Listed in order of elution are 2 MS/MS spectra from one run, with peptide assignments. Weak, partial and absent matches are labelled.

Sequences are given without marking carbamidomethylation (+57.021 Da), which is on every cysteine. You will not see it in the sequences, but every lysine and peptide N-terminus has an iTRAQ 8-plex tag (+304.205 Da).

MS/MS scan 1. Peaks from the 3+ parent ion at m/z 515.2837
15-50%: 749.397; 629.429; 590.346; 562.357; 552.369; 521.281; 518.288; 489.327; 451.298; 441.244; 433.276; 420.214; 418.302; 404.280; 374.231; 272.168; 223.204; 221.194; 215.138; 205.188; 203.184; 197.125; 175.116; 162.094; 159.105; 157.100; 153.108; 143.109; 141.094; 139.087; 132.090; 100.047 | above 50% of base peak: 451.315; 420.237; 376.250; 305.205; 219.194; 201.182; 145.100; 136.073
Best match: unknown
Observed mass: 1542.829 Da

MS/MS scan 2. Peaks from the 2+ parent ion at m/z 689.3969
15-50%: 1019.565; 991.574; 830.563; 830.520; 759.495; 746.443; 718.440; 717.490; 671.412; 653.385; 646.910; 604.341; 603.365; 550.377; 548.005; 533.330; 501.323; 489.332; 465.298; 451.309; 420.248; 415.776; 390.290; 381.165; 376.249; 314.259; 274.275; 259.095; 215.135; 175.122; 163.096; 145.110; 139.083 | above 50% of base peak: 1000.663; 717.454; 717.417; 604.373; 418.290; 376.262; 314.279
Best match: no peptide assigned
Observed mass: 1376.779 Da

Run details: This sample is of Felis catus origin. Sample conditions: time: 7 days post-infection. Proteolytic enzyme: trypsin. The mass spectrometer was TripleTOF 5600.